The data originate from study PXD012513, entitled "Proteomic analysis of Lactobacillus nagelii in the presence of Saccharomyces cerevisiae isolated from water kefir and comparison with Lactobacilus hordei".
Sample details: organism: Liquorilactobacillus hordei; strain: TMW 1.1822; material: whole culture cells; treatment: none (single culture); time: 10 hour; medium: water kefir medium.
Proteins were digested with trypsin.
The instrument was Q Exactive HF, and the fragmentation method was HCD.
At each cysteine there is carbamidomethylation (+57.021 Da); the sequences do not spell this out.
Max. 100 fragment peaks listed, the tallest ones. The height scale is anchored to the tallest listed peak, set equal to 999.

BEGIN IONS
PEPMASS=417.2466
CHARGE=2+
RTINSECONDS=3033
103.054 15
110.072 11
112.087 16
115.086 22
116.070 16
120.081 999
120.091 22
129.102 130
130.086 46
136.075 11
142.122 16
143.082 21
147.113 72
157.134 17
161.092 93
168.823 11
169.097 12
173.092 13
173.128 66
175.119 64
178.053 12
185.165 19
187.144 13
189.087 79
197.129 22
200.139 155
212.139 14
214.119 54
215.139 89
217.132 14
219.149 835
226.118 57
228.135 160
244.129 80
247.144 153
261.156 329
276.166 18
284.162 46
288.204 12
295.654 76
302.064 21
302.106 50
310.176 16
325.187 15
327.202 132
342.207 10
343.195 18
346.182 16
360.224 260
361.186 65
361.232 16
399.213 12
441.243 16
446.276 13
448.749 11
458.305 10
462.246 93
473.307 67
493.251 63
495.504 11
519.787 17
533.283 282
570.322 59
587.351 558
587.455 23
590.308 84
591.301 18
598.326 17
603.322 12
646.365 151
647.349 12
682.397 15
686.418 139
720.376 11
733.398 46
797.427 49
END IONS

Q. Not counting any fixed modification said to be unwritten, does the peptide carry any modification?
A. No modifications to list.

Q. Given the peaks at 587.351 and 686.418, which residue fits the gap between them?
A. Peak-to-peak difference 99.067; matches valine (V), residue mass 99.068.

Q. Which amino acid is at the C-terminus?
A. The residue is lysine (K).

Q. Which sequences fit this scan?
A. FVNIVNK (almost certain)

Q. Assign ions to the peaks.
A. 120.081 immonium F, 129.102 y1-H2O, 130.086 y1-NH3, 147.113 y1, 200.139 internal NI-CO, 214.119 internal VN, 219.149 a2, 228.135 internal NI, 244.129 y2-NH3, 247.144 b2, 261.156 y2, 327.202 internal VNI, 343.195 y3-NH3, 360.224 y3, 361.186 b3, 441.243 internal NIVN, 473.307 y4, 570.322 y5-NH3, 587.351 y5, 686.418 y6

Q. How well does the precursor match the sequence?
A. The expected m/z is 417.2476, making the error -2.4 ppm.